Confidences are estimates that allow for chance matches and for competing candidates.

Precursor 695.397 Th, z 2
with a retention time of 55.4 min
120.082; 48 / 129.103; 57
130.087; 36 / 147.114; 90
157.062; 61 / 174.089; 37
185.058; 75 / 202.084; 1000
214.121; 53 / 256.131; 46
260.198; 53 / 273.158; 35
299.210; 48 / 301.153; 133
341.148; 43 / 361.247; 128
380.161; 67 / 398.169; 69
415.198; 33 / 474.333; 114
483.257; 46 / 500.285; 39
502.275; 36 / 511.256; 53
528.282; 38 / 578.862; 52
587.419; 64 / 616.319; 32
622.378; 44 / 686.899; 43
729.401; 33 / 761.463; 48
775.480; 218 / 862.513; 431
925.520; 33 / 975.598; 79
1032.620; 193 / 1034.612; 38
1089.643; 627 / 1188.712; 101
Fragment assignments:
b2: 202.084
y11: 1089.643
y8: 862.513
y7: 775.480
y10: 1032.620
b3: 301.153
y3: 361.247
y4: 474.333
y12: 1188.712
y1: 147.114
y9: 975.598
b2-NH3: 185.058
b5-NH3: 398.169
y5: 587.419
y1-H2O: 129.103
internal-NV: 214.121
y2: 260.198
b6-NH3: 511.256
b4-NH3: 341.148
a6: 500.285
b6: 528.282
a2: 174.089
y1-NH3: 130.087
a3: 273.158
b5: 415.198
Shortlist:
1. SNVGGLSGMILTLK: near certain
Modifications: none
Calculated mass: 1388.7697 Da
Protein's organism: Homo sapiens

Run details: The sample was obtained from Homo sapiens. The experiment used HCD for fragmentation.